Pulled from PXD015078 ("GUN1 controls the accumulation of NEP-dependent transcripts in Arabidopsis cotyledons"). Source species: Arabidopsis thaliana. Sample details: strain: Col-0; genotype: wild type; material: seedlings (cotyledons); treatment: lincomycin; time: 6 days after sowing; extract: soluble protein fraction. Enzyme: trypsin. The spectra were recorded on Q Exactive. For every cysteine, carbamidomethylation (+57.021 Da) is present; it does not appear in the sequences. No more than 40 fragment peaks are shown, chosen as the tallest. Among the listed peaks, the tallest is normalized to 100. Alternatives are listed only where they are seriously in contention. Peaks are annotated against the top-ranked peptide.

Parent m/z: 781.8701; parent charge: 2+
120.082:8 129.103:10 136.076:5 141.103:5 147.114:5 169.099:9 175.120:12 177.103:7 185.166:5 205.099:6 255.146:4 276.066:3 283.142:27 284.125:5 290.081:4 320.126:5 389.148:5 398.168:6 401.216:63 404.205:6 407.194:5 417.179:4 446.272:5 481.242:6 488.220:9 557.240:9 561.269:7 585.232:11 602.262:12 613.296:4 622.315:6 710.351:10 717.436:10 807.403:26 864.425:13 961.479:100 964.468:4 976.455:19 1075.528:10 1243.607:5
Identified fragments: 961.479 y9, 401.216 y3, 283.142 internal PAN, 807.403 y7, 864.425 y8, 175.120 y1, 602.262 b6, 585.232 b6-17, 1075.528 y10, 710.351 y6, 169.099 internal PA, 488.220 b5, 120.082 imm. F, 177.103 a2, 561.269 internal PGPPPD, 404.205 y7^2+, 398.168 internal DPAN, 481.242 y9^2+, 205.099 b2, 622.315 y12^2+, 407.194 internal PPPD, 141.103 internal PA-28, 1243.607 y12, 320.126 b3, 284.125 internal DPA, 613.296 y5, 417.179 b4
Peptide call: GFDPANPGPPPDPER, confident, 99%
PTMs: none; Formula: C69H99N19O23; Share of listed intensity explained: 81%; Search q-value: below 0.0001; Precursor neutral mass: 1561.726 Da; Order not shown by the fragments: G1-F2, P11-D12, P13-E14